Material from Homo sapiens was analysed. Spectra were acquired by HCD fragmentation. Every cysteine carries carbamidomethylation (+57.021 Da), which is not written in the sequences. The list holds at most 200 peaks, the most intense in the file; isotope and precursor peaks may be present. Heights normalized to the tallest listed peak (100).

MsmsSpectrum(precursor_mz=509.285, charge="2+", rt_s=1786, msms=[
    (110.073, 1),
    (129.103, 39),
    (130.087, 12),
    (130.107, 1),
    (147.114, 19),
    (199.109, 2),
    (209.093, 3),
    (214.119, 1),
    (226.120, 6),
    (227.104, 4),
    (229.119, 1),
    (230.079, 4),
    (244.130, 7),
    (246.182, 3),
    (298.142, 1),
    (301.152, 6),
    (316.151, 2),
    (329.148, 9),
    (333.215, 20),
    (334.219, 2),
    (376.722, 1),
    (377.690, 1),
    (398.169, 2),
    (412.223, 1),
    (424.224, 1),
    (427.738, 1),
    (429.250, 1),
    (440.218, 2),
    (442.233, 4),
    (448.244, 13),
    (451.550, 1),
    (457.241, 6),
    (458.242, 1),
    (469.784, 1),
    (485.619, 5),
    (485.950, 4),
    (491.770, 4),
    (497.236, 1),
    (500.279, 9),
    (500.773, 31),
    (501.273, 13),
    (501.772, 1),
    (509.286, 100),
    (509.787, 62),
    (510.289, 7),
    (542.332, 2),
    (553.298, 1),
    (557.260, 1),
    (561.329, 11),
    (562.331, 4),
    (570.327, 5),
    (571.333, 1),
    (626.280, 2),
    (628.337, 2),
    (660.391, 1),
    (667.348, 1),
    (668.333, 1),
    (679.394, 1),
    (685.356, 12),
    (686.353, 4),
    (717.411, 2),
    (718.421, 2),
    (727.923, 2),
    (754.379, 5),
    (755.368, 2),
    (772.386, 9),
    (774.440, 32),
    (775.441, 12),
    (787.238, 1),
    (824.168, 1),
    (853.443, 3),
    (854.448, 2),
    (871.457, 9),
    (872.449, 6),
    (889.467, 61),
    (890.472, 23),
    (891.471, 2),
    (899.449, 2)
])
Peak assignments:
147.114,y1 +K
246.182,y2 +V
333.215,y3 +S
448.244,y4 +D
561.329,y5 +I
660.391,y6 +V
717.411,y7 +G
774.440,y8 +G
889.467,y9 +D
244.130,b2 +KD
301.152,b3 +G
457.241,b5 +GV
570.327,b6 +I
685.356,b7 +D
772.386,b8 +S
871.457,b9 +V
129.103,y1-H2O
130.087,y1-NH3
226.120,b2-H2O
227.104,b2-NH3
440.218,b5-NH3
553.298,b6-NH3
667.348,b7-H2O
668.333,b7-NH3
754.379,b8-H2O
755.368,b8-NH3
377.690,b8-H2O^2
853.443,b9-H2O
429.250,a5
542.332,a6
500.279,p-H2O^2
500.773,p-NH3^2
509.286,p^2
214.119,internal GGV
229.119,internal ID
230.079,internal DGG
298.142,internal IDS-H2O
316.151,internal IDS
329.148,internal DGGV
130.107,y1-H2O 13C
334.219,y3 13C
458.242,b5 13C
501.273,p-NH3^2 13C
501.772,p-NH3^2 13C2
509.787,p^2 13C
510.289,p^2 13C2
562.331,y5 13C
571.333,b6 13C
686.353,b7 13C
775.441,y8 13C
854.448,b9-H2O 13C
890.472,y9 13C
891.471,y9 13C2
Suggested sequence: KDGGVIDSVK (99%)
Calculated monoisotopic mass: 1016.5502 Da | Explained intensity: 92% | Cleavages seen: 9 of 9 | Protein match: PDZ domain-containing protein GIPC2 (GIPC2, Q8TF65) | Position in protein: 145-154 | Organism: Homo sapiens